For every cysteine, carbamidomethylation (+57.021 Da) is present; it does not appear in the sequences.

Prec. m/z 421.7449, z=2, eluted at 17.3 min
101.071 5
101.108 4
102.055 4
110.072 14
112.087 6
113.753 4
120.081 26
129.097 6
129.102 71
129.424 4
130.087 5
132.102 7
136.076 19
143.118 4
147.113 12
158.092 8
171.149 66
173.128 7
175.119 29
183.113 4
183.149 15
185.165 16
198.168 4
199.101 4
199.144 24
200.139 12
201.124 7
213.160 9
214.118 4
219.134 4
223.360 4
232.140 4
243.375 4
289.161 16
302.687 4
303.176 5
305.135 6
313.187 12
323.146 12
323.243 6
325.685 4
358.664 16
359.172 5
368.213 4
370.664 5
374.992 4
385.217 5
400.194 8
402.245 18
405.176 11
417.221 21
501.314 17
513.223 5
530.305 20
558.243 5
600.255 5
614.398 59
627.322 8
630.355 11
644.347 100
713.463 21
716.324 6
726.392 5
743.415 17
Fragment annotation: 175.119 is y1; 232.140 is y2; 289.161 is y3; 417.221 is y4; 530.305 is y5; 644.347 is y6; 743.415 is y7; 199.144 is b2; 313.187 is b3; 158.092 is y1-NH3; 400.194 is y4-NH3; 627.322 is y6-NH3; 726.392 is y7-NH3; 171.149 is a2; 101.071 is imm(Q); 112.087 is imm(R-NH3)
Leading candidate: VVNLQGGR (99%)
Modifications: none
Chemical formula: C35H63N13O11
Monoisotopic mass: 841.4770 Da
Mass error: -2.1 ppm
Intensity explained: 41%
Bonds covered: 7 of 7
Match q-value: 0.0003
Organism: Mycobacterium tuberculosis
Observed mass: 841.475 Da
Order taken from the database: none

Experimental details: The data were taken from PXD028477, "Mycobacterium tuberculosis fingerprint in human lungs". Species listed for the study: Homo sapiens and Mycobacterium tuberculosis H37Rv. Conditions of this sample: material: exhaled breath condensate; extract: total protein, trypsin digest. Proteins were proteolysed with trypsin. Note that the instrument was Q Exactive HF-X.